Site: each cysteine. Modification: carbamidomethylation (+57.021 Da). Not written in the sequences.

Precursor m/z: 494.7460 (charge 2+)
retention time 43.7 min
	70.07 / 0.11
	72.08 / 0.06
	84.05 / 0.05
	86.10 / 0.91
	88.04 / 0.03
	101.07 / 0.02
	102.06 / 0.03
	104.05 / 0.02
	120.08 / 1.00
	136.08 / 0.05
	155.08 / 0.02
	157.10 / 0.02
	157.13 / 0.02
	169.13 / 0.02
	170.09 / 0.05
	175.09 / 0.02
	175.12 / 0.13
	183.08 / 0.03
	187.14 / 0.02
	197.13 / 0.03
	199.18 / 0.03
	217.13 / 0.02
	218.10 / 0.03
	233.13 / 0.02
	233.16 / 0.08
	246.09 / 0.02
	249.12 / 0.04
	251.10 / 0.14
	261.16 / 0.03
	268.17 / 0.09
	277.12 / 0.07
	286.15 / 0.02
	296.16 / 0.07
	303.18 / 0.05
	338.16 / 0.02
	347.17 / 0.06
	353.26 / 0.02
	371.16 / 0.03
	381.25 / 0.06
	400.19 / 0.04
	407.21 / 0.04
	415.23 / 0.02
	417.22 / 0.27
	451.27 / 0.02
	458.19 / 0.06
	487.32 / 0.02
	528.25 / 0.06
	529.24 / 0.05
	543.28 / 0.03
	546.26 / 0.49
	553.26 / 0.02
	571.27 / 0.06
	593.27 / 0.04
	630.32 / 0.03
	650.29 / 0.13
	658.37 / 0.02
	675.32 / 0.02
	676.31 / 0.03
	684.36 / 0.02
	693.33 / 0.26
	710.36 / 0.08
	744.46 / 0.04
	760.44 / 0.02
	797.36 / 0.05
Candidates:
1) (pyro)-QALFENQR, 0.99
Monoisotopic mass: 987.4774 Da; Backbone bonds with an ion: 6 of 7; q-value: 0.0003; Species: Synechocystis sp.; Measured neutral mass: 987.477 Da
Assigned peaks:
ion	m/z
a1	84.05
immonium L/I	86.10
immonium Q	101.07
immonium E	102.06
immonium F	120.08
a2	155.08
y1	175.12
b2	183.08
LF-CO internal	233.16
FE-CO internal	249.12
LF internal	261.16
a3	268.17
FE internal	277.12
y2-NH3	286.15
b3	296.16
y2	303.18
y5-H2O^2	338.16
y5^2	347.17
y3-NH3	400.19
y3	417.22
y4-H2O	528.25
y4-NH3	529.24
y4	546.26
y5-H2O	675.32
y5-NH3	676.31
y5	693.33
Probably co-isolated: SPSGEIIFGGETMR, 3+, precursor 494.24. Ions: y3 407.21, b5 458.19, b6 571.27, y5 593.27, y6 650.29, b7 684.36, y7 797.36

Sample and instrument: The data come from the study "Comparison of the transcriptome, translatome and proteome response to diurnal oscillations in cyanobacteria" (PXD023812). Sample organism: Synechocystis sp. PCC 6803 substr. GT-I. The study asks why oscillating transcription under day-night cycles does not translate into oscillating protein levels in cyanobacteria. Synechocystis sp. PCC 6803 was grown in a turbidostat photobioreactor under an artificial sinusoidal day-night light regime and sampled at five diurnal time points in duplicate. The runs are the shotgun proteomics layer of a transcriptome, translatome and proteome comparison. The sample: strain: PCC 6803 substrain GT-I; material: cells; medium: BG-11; setting: turbidostat photobioreactor, artificial day-night light regime, 7% CO2. The protease here was trypsin. Instrument: Q Exactive HF (fragmentation by HCD).